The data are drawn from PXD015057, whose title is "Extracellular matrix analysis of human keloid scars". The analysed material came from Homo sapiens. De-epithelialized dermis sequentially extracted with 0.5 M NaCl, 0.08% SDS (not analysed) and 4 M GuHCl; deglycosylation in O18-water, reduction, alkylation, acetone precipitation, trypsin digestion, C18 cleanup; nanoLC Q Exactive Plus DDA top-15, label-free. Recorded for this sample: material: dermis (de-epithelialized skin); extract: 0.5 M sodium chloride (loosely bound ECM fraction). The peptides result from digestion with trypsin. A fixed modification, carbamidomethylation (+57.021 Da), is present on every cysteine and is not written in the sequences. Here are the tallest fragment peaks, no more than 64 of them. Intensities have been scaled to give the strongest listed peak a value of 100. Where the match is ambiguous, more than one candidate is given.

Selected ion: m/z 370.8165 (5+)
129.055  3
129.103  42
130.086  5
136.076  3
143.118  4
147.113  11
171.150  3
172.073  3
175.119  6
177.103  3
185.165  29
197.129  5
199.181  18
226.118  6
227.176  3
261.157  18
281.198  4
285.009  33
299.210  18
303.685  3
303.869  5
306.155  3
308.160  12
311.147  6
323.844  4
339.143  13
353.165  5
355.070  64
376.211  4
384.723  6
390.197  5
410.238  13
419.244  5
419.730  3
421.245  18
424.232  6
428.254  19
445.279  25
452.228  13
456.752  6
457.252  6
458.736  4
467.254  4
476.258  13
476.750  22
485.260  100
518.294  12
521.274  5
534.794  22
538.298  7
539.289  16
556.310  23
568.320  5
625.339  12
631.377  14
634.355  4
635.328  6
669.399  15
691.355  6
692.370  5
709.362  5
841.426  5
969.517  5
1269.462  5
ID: KGLEQLLVGGSHLKENK
ID confidence: secure, 99%
Modifications: none
Formula: C81H140N24O25
Theoretical neutral mass: 1849.0421 Da
Mass error: +2.1 ppm
Bond coverage: 13 of 16
Protein's organism: Homo sapiens
Order not fixed by the main ion series: K1-L3, G10-S11
Peak annotations: 485.260 = y9++; 129.103 = y1-H2O; 556.310 = b5; 534.794 = y10++; 476.750 = y9-NH3++; 428.254 = b4; 199.181 = internal LL-CO; 261.157 = y2; 299.210 = b3; 539.289 = b5-NH3; 669.399 = b6; 631.377 = y5; 410.238 = b4-H2O; 476.258 = y9-H2O++; 339.143 = internal GGSH; 518.294 = y4; 147.113 = y1; 538.298 = b5-H2O; 384.723 = y6++; 457.252 = y8++ isotope; 456.752 = y8++; 130.086 = y1-NH3; 390.197 = y3; 969.517 = y9; 323.844 = y9+++; 281.198 = b3-H2O; 376.211 = y6-NH3++; 419.730 = y7-NH3++; 227.176 = internal LL